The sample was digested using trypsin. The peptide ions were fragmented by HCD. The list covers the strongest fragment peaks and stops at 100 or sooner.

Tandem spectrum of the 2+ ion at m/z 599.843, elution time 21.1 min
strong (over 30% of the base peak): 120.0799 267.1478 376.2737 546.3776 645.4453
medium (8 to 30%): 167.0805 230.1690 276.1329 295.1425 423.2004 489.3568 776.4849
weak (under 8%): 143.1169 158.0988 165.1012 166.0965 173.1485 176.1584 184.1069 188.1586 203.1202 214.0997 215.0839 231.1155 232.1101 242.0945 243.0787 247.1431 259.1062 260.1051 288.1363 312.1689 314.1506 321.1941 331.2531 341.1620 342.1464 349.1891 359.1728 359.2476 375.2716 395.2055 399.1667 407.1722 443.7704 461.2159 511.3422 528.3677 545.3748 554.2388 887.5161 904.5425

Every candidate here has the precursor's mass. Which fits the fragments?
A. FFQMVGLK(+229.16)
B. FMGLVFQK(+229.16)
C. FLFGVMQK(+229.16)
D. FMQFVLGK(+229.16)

The answer is A, FFQMVGLK(+229.16).

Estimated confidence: almost certain
Fragment ions: immonium F at 120.0799 | y3+ at 546.3776 | a2+ at 267.1478 | y1+ at 376.2737 | y4+ at 645.4453 | y5+ at 776.4849 | intact tag at 230.1690 | internal FQ at 276.1329 | b3+ at 423.2004 | b2+ at 295.1425 | y2+ at 489.3568 | internal QM at 260.1051 | y6-NH3+ at 887.5161 | internal QM-CO at 232.1101 | internal MV-CO at 203.1202 | internal FQM at 407.1722 | y6+ at 904.5425 | internal MV at 231.1155 | internal QMV at 359.1728 | internal MVG at 288.1363 | y1-NH3+ at 359.2476 | a3+ at 395.2055 | y3-H2O+ at 528.3677 | b4+ at 554.2388